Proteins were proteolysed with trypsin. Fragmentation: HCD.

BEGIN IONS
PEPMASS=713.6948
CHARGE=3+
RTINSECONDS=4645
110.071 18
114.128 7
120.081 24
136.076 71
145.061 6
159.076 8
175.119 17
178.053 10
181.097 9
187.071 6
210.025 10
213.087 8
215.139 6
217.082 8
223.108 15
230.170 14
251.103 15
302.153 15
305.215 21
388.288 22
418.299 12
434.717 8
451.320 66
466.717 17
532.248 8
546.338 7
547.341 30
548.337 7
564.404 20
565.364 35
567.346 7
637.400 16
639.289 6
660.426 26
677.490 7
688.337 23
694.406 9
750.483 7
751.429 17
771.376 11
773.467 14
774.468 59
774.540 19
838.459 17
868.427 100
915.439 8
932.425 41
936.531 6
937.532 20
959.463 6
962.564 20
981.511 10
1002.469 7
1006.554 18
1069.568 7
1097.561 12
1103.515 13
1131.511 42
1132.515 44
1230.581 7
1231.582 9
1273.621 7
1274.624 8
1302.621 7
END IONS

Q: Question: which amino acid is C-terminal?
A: K, lysine.

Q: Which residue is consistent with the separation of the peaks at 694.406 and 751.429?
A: The difference is 57.023, which corresponds to glycine (G), residue mass 57.021.

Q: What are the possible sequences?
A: GDYFRYLSEVASGENK[TMTpro]
ID confidence: secure

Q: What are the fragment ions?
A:
- 120.081: imm F
- 136.076: imm Y
- 145.061: a2
- 305.215: intact tag
- 451.320: y1
- 548.337: y2-17
- 565.364: y2
- 639.289: b5
- 694.406: y3
- 751.429: y4
- 838.459: y5
- 915.439: b7
- 1002.469: b8
- 1103.515: a9
- 1131.511: b9
- 1132.515: b9 isotope
- 1230.581: b10
- 1231.582: b10 isotope